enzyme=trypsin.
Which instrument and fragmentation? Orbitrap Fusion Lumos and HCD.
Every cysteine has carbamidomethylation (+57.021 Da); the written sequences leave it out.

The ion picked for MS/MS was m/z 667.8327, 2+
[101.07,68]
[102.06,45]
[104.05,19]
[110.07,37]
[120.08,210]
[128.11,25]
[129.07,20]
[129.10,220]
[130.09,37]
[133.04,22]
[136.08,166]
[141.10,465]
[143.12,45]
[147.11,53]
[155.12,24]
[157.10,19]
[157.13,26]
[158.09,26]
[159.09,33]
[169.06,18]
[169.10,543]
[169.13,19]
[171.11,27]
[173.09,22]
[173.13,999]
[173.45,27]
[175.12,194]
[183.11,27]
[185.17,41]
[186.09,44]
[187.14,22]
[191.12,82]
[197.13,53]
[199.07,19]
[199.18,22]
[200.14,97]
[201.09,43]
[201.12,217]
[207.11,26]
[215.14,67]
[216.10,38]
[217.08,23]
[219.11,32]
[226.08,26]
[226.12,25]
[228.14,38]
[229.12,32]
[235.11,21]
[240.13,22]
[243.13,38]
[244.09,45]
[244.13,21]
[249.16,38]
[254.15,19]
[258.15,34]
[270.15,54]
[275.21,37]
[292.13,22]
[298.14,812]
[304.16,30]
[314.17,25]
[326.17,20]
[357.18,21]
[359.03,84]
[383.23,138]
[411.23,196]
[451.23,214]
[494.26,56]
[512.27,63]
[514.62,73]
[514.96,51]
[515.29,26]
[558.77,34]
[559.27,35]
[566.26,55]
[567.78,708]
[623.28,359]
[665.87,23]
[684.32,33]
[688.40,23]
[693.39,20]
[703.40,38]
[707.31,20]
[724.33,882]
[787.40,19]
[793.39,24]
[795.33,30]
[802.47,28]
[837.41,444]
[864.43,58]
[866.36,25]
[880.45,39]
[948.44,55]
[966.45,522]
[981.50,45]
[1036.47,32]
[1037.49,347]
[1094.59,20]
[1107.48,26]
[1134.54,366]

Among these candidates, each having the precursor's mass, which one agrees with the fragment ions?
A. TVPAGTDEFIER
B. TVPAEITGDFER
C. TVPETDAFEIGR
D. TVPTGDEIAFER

Option B: TVPAEITGDFER. Count of matched b and y ions: 7 for A, 12 for B, 5 for C and 7 for D.

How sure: confident
Explained peaks:
- immonium E, 102.06
- immonium F, 120.08
- internal-PA-CO, 141.10
- y1-NH3, 158.09
- internal-PA, 169.10
- internal-VP-CO, 169.13
- internal-AE-CO, 173.09
- a2, 173.13
- y1, 175.12
- b2-H2O, 183.11
- internal-IT-CO, 187.14
- internal-VP, 197.13
- internal-AE, 201.09
- b2, 201.12
- internal-IT, 215.14
- internal-EI, 243.13
- internal-PAE, 298.14
- y2, 304.16
- internal-AEI, 314.17
- internal-PAEI, 411.23
- y3, 451.23
- internal-PAEIT, 512.27
- y10-H2O++, 558.77
- y10-H2O++ isotope, 559.27
- y4, 566.26
- y10++, 567.78
- y5, 623.28
- y6-NH3, 707.31
- y6, 724.33
- y7, 837.41
- y8-H2O, 948.44
- y8, 966.45
- y9, 1037.49
- y10, 1134.54